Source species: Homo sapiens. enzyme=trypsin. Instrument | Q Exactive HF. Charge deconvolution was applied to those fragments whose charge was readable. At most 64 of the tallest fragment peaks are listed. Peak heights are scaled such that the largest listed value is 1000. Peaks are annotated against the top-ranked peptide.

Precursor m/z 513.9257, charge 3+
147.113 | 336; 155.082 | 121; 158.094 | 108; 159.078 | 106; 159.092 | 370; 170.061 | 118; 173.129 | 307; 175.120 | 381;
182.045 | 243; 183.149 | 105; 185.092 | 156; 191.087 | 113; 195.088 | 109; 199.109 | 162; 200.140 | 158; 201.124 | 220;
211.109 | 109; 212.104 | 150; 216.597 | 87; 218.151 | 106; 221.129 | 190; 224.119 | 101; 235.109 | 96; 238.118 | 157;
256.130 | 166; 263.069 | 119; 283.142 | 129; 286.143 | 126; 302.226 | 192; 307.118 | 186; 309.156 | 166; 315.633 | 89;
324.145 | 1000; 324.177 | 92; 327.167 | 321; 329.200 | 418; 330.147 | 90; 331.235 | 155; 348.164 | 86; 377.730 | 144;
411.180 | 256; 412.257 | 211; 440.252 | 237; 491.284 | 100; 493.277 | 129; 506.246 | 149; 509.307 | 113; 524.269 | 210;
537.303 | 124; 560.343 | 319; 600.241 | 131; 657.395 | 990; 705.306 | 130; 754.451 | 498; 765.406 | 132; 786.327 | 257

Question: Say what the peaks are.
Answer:
| m/z | ion |
|---|---|
| 147.11 | y1 +K |
| 218.15 | y2 +A |
| 331.24 | y3 +L |
| 560.34 | y6 +GTA |
| 657.40 | y7 +P |
| 329.20 | y7++ |
| 754.45 | y8 +P |
| 377.73 | y8++ |
| 324.15 | b2 +WH |
| 411.18 | b3 +S |
| 524.27 | b4 +L |
| 786.33 | b6 +M[Oxidation]D |
| 200.14 | y2-H2O |
| 201.12 | y2-NH3 |
| 506.25 | b4-H2O |
| 155.08 | PG internal |
| 159.08 | GT internal |
| 238.12 | PGT-H2O internal |
| 256.13 | PGT internal |
| 263.07 | M[Oxidation]D internal |
| 327.17 | PGTA internal |
| 440.25 | PGTAL internal |
| 537.30 | PPGTAL internal |
| 159.09 | W immonium |

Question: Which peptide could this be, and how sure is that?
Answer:
- WHSLM[Oxidation]DPPGTALAK (confident, 99%)

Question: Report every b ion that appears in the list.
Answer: b2, b3, b4 and b6.

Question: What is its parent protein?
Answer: Mediator of RNA polymerase II transcription subunit 24 (MED24, O75448), residues 798 to 811.

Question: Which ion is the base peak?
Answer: The signal at m/z 324.145 is annotated b2: the first 2 residues (WH), charge 1+.

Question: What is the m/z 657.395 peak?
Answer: For m/z 657.395, the assignment is y7: the last 7 residues (PGTALAK), charge 1+.